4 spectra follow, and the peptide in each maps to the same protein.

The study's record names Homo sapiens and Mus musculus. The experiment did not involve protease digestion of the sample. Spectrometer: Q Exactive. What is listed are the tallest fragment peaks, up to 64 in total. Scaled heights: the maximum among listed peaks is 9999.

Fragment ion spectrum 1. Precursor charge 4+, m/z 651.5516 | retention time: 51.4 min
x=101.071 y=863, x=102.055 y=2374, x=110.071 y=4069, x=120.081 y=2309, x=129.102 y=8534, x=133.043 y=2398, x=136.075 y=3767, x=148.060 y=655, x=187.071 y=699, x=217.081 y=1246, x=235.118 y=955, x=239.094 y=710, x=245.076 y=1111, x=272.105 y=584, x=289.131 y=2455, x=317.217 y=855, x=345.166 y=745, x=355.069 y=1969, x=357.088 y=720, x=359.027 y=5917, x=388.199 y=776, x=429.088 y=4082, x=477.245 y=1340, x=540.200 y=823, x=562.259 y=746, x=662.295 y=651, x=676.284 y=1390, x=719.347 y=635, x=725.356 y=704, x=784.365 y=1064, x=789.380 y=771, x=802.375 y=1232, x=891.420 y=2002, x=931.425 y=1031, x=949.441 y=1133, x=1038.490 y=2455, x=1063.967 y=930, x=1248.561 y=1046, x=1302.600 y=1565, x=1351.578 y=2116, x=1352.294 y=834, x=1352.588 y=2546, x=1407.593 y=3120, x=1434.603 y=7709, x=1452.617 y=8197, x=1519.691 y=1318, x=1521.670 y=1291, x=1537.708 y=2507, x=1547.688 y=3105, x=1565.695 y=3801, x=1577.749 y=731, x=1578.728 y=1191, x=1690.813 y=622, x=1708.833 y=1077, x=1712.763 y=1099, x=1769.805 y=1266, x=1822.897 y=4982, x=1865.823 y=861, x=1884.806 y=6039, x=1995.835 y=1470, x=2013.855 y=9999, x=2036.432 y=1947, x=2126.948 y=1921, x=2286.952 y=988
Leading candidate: DESHAGC(cam)EKSLHTLFGDELC(cam)KVA
Probability: 99%
Peak labels:
| m/z | ion |
|---|---|
| 102.055 | immonium E |
| 110.071 | immonium H |
| 120.081 | immonium F |
| 133.043 | immonium C(cam) |
| 217.081 | a2 |
| 245.076 | b2 |
| 289.131 | int. C(cam)K |
| 317.217 | y3 |
| 388.199 | int. C(cam)KV |
| 477.245 | y4 |
| 540.200 | b5 |
| 676.284 | b12^2+ |
| 891.420 | y8 |
| 1038.490 | y9 |
| 1063.967 | b19^2+ |
| 1248.561 | b22-18^2+ |
| 1351.578 | b12 |
| 1352.588 | b12 M+1 |
| 1434.603 | b13-18 |
| 1452.617 | b13 |
| 1537.708 | a14 |
| 1547.688 | b14-18 |
| 1565.695 | b14 |
| 1712.763 | b15 |
| 1769.805 | b16 |
| 1884.806 | b17 |
| 1995.835 | b18-18 |
| 2013.855 | b18 |
| 2126.948 | b19 |
| 2286.952 | b20 |

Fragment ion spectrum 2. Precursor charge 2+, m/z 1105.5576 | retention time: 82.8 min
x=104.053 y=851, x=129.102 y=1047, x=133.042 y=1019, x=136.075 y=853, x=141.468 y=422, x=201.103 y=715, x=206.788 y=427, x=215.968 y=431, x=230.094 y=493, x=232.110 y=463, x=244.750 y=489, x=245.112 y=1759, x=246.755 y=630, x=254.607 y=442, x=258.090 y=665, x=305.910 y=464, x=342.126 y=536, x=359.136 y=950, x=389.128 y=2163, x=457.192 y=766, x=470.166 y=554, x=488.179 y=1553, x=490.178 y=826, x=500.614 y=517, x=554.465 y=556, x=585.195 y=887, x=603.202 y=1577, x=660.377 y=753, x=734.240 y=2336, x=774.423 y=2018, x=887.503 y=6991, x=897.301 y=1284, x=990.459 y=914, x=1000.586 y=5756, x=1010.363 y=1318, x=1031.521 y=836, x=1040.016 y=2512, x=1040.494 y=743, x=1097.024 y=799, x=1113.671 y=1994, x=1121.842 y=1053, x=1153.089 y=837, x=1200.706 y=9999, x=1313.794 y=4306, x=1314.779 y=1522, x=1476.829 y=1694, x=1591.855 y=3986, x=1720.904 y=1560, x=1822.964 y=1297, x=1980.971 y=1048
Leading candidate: MPC(cam)TEDYLSLILNRLC(cam)VL
Probability: 99%
Peak labels:
| m/z | ion |
|---|---|
| 104.053 | immonium M |
| 133.042 | immonium C(cam) |
| 136.075 | immonium Y |
| 201.103 | a2 |
| 230.094 | int. PC(cam)-28 |
| 258.090 | int. PC(cam) |
| 359.136 | int. PC(cam)T |
| 389.128 | b3 |
| 488.179 | int. PC(cam)TE |
| 490.178 | b4 |
| 603.202 | int. PC(cam)TED |
| 660.377 | y5 |
| 734.240 | b6 |
| 774.423 | y6 |
| 887.503 | y7 |
| 897.301 | b7 |
| 990.459 | b16^2+ |
| 1000.586 | y8 |
| 1031.521 | y17-17^2+ |
| 1040.016 | b17^2+ |
| 1097.024 | p-17^2+ |
| 1113.671 | y9 |
| 1200.706 | y10 |
| 1313.794 | y11 |
| 1476.829 | y12 |
| 1591.855 | y13 |
| 1720.904 | y14 |

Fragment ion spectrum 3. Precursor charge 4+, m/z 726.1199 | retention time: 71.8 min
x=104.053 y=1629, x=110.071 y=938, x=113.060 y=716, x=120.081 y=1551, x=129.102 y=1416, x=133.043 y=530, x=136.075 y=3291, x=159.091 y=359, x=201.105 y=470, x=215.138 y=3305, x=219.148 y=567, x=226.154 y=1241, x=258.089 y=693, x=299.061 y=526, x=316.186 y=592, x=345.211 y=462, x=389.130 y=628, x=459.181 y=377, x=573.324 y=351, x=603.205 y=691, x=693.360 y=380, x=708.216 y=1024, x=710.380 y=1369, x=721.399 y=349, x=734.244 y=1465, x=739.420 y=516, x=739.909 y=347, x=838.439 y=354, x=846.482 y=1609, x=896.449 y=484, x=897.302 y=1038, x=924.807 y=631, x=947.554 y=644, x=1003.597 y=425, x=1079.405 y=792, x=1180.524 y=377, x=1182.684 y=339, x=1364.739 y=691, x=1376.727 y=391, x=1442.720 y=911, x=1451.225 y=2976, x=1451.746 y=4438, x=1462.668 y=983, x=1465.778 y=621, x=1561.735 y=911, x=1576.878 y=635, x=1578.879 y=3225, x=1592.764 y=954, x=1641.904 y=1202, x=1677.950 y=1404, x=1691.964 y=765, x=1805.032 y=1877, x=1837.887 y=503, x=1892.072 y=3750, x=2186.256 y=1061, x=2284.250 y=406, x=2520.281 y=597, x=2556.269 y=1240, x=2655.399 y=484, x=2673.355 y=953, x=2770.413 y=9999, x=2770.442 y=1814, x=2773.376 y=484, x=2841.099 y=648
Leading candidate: MPC(cam)TEDYLSLILNRLC(cam)VLHEKTPV
Probability: 99%
Peak labels:
| m/z | ion |
|---|---|
| 104.053 | immonium M |
| 110.071 | immonium H |
| 133.043 | immonium C(cam) |
| 136.075 | immonium Y |
| 201.105 | a2 |
| 215.138 | y2 |
| 258.089 | int. PC(cam) |
| 316.186 | y3 |
| 389.130 | b3 |
| 573.324 | y5 |
| 603.205 | int. PC(cam)TED |
| 693.360 | y6-17 |
| 710.380 | y6 |
| 734.244 | b6 |
| 838.439 | y21^3+ |
| 846.482 | y14^2+ |
| 896.449 | b22^3+ |
| 897.302 | b7 |
| 1079.405 | b9-18 |
| 1376.727 | y23-18^2+ |
| 1451.225 | p^2+ |
| 1465.778 | y12 |
| 1578.879 | y13 |
| 1691.964 | y14 |
| 1805.032 | y15 |
| 1892.072 | y16 |
| 2655.399 | y22-18 |
| 2673.355 | y22 |
| 2770.413 | y23 |

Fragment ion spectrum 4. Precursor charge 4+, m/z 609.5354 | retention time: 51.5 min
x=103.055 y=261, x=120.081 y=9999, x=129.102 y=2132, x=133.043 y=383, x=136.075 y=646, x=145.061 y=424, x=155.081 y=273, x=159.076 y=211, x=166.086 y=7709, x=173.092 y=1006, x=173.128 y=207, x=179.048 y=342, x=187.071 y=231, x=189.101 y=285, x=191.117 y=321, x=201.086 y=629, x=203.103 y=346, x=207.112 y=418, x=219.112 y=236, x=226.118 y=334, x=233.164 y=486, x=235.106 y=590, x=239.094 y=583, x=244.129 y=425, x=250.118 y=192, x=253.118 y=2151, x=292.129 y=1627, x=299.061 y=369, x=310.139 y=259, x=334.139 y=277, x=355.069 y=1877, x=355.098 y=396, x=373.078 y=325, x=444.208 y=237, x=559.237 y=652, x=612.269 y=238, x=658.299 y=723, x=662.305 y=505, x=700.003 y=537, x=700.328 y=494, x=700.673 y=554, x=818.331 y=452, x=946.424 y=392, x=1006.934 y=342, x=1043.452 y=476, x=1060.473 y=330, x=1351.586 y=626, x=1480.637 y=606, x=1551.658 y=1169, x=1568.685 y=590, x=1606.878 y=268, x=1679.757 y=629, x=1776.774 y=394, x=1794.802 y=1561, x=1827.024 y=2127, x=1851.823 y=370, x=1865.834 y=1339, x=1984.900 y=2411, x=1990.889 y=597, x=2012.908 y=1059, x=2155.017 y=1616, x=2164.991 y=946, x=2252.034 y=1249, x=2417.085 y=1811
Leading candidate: AEDKDVC(cam)KNYQEAKDAFLGSF
Probability: 99%
Peak labels:
| m/z | ion |
|---|---|
| 120.081 | immonium F |
| 133.043 | immonium C(cam) |
| 136.075 | immonium Y |
| 145.061 | int. GS |
| 159.076 | int. DA-28 |
| 166.086 | y1 |
| 173.092 | a2 |
| 187.071 | int. DA |
| 191.117 | int. AF-28 |
| 201.086 | b2 |
| 219.112 | int. AF |
| 235.106 | y2-18 |
| 244.129 | int. DK |
| 253.118 | y2 |
| 292.129 | y3-18 |
| 310.139 | y3 |
| 334.139 | int. DAF |
| 444.208 | b4 |
| 559.237 | b5 |
| 612.269 | b10^2+ |
| 658.299 | b6 |
| 818.331 | b7 |
| 946.424 | b8 |
| 1043.452 | b9-17 |
| 1060.473 | b9 |
| 1351.586 | b11 |
| 1480.637 | b12 |
| 1551.658 | b13 |
| 1679.757 | b14 |
| 1776.774 | b15-18 |
| 1794.802 | b15 |
| 1865.834 | b16 |
| 1984.900 | a17 |
| 2012.908 | b17 |
| 2164.991 | b19-18 |
| 2252.034 | b20-18 |

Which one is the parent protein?
Albumin (ALB, P02769, Bos taurus).

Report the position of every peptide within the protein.
DESHAGCEKSLHTLFGDELCKVA (80-102), AEDKDVCKNYQEAKDAFLGSF (333-353), MPCTEDYLSLILNRLCVL (469-486), MPCTEDYLSLILNRLCVLHEKTPV (469-492).

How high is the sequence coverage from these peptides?
68 of 607 residues; coverage 11%.